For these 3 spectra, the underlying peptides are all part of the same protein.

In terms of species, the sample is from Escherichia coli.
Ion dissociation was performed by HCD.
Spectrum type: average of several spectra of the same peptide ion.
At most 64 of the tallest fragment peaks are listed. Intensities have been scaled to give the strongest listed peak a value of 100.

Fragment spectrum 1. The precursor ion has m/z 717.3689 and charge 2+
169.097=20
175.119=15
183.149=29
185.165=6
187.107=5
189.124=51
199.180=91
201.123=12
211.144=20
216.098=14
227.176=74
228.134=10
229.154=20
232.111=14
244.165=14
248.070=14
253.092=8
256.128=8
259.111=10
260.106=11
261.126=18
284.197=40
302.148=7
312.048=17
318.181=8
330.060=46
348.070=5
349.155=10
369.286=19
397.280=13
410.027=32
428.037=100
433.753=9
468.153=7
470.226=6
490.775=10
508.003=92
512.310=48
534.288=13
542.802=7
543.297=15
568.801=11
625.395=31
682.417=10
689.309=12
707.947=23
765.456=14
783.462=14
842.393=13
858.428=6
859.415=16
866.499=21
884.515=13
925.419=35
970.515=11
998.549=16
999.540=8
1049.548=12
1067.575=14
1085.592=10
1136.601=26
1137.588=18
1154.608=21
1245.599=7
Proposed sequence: IIGIDLGTTNSC[Carbamidomethyl]VA
Reliability: high
Assigned peaks: y2 at 189.124, a2 at 199.180, b2 at 227.176, b3 at 284.197, y3 at 349.155, a4 at 369.286, b4 at 397.280, b5 at 512.310, b6 at 625.395, b7 at 682.417, b8-H2O at 765.456, b8 at 783.462, b9-H2O at 866.499, b9 at 884.515, b10 at 998.549, b10 13C at 999.540, b11-H2O at 1067.575, b11 at 1085.592, b12 at 1245.599

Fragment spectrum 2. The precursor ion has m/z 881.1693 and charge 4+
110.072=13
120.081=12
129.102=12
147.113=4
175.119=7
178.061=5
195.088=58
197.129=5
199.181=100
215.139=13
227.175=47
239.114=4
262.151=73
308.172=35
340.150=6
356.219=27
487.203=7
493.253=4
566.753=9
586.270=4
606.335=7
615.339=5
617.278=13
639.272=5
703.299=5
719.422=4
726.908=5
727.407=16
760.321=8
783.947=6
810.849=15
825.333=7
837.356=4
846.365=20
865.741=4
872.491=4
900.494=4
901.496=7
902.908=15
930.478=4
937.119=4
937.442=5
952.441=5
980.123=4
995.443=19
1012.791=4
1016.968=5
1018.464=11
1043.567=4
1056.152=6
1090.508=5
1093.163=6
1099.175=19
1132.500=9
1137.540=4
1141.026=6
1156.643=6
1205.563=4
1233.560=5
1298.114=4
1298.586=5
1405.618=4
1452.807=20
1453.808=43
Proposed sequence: IIEIDEVDGEKTFEVLATNGDTHLGGEDFDSR
Reliability: high
Assigned peaks: immonium H at 110.072, immonium F at 120.081, y1 at 175.119, a2 at 199.181, b2 at 227.175, internal TH at 239.114, y2 at 262.151, internal HLG at 308.172, b3 at 356.219, internal EIDE at 487.203, y10++ at 566.753, y11++ at 617.278, y5 at 639.272, y13++ at 703.299, y14++ at 760.321, y15++ at 810.849, y7 at 825.333, y16-H2O++ at 837.356, y16++ at 846.365, y24+++ at 865.741, y17++ at 902.908, y26+++ at 937.119, y26+++ 13C at 937.442, y18++ at 952.441, y27+++ at 980.123, y9 at 995.443, y19++ at 1016.968, y28+++ at 1018.464, y29+++ at 1056.152, y20++ at 1090.508, y30+++ at 1099.175, y10 at 1132.500, y21++ at 1141.026, y11 at 1233.560, y24++ at 1298.114, y13 at 1405.618

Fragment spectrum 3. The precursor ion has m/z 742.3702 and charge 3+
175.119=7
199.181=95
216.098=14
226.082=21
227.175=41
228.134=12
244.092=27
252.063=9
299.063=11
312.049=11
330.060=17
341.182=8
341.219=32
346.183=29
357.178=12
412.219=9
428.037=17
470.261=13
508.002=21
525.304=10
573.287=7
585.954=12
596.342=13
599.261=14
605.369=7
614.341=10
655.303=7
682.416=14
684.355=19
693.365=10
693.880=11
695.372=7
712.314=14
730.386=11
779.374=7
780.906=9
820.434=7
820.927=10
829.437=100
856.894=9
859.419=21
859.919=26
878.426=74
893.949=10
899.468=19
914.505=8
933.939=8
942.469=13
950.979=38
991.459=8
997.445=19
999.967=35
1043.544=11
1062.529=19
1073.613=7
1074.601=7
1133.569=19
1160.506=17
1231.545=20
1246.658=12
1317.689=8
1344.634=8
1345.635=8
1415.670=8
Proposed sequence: IINEPTAAALAYGLDKGT[Phospho]GNR
Reliability: high
Assigned peaks: y1 at 175.119, a2 at 199.181, internal NE-CO at 216.098, internal NE-H2O at 226.082, b2 at 227.175, internal IN at 228.134, internal NE at 244.092, internal PTAA at 341.182, b3 at 341.219, y3 at 346.183, internal INE at 357.178, internal PTAAA at 412.219, b4 at 470.261, internal PTAAAL at 525.304, y6-H3PO4 at 614.341, y6 at 712.314, y15-H3PO4++ at 730.386, y15++ at 779.374, y16-H3PO4++ at 780.906, y17-H3PO4++ at 829.437, y17++ at 878.426, y18-H3PO4++ at 893.949, y9-H3PO4 at 899.468, y18-H2O++ at 933.939, y19-H3PO4++ at 950.979, y19-NH3++ at 991.459, y9 at 997.445, y19++ at 999.967, y10-H3PO4 at 1062.529, y11-H3PO4 at 1133.569, y10 at 1160.506, y11 at 1231.545, y12-H3PO4 at 1246.658, y13-H3PO4 at 1317.689, y12 at 1344.634, y12 13C at 1345.635, y13 at 1415.670

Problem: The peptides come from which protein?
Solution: Chaperone protein DnaK (dnaK, P0A6Y8).

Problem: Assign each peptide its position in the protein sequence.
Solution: IIGIDLGTTNSCVA (4-17), IINEPTAAALAYGLDKGTGNR (168-188), IIEIDEVDGEKTFEVLATNGDTHLGGEDFDSR (204-235).

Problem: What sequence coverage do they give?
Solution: 67 of 638 amino acid residues (11%).